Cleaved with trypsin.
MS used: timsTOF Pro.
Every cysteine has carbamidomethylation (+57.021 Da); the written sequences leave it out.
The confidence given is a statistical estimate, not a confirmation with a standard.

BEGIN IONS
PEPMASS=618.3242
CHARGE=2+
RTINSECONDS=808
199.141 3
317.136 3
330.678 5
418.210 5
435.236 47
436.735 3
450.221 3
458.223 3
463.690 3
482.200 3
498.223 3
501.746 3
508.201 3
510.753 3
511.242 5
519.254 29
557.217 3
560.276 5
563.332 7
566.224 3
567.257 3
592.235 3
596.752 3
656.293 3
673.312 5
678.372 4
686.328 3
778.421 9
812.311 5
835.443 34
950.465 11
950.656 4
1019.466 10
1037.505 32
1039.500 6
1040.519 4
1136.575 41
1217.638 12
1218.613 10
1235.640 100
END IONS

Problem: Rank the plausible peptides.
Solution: VVSDGTNKPYR
Probability: 99%

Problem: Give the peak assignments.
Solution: p (1235.640); y3 (435.236); y10 (1136.575); y7 (835.443); y9 (1037.505); y9(2+) (519.254); y8 (950.465); y6 (778.421); y4 (563.332); y5-NH3(2+) (330.678); y10-NH3(2+) (560.276); y3-NH3 (418.210); b7 (673.312); b7-NH3 (656.293); b2 (199.141); b5 (458.223)

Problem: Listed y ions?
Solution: y3, y4, y6, y7, y8, y9 and y10.